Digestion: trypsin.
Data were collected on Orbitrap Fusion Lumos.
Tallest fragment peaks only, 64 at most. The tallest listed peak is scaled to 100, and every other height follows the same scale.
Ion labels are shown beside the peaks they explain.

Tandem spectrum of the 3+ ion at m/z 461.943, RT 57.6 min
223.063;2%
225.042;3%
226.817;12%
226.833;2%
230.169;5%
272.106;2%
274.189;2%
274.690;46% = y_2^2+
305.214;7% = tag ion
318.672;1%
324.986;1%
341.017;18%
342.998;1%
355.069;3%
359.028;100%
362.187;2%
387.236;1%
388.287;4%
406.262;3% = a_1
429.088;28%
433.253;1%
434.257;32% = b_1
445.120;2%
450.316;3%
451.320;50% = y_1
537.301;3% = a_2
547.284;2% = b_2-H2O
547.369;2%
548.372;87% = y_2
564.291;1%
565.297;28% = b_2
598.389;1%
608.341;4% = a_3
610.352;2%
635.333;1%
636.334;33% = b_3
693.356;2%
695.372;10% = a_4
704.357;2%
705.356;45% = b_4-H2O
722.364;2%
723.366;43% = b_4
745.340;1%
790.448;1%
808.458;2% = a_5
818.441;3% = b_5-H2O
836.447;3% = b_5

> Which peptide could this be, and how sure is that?
(+304.21)-EMASLPK(+304.21)
ID confidence: firm, 99%
Also possible: none found

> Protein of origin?
Phenylalanine--tRNA ligase alpha subunit (pheS, Q6MMJ2), residues 46 to 52.